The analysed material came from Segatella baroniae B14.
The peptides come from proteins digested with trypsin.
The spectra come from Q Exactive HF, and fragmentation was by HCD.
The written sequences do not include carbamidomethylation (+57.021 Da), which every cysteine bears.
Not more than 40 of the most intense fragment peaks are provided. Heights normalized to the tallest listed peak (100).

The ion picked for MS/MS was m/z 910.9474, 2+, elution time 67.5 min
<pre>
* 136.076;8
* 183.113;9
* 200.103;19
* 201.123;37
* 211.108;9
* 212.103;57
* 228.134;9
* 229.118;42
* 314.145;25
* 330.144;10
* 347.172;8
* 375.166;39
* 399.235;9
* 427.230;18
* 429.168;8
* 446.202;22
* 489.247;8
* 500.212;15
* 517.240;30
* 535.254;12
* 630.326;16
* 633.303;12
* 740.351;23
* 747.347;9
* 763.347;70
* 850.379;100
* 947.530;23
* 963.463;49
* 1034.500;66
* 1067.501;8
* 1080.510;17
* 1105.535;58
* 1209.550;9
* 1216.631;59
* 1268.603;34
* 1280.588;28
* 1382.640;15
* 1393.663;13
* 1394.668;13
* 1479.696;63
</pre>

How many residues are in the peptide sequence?
Length: 16 residues.

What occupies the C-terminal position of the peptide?
Lysine, symbol K.

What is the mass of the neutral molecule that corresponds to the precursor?
1819.880 Da, obtained as 2 × (m/z − 1.00728).

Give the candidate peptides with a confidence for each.
EVIPNYAAISPMCVEK
Assignment confidence: 99%
Next best: none in contention

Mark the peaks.
136.076 [imm. Y]; 201.123 [a2]; 211.108 [b2-H2O]; 212.103 [PN internal]; 229.118 [b2]; 375.166 [PNY internal]; 446.202 [PNYA internal]; 517.240 [y4-H2O]; 535.254 [y4]; 630.326 [PNYAAI internal]; 740.351 [y13(2+)]; 763.347 [y6]; 850.379 [y7]; 963.463 [y8]; 1034.500 [y9]; 1105.535 [y10]; 1268.603 [y11]; 1382.640 [y12]; 1479.696 [y13]
Likely co-fragmented peptide: AQNLIAEGYINGQDWK, 2+, precursor 910.45. Ions: 200.103 [b2]; 314.145 [b3]; 427.230 [b4]; 633.303 [y5]; 1080.510 [y9]; 1209.550 [y10]; 1280.588 [y11]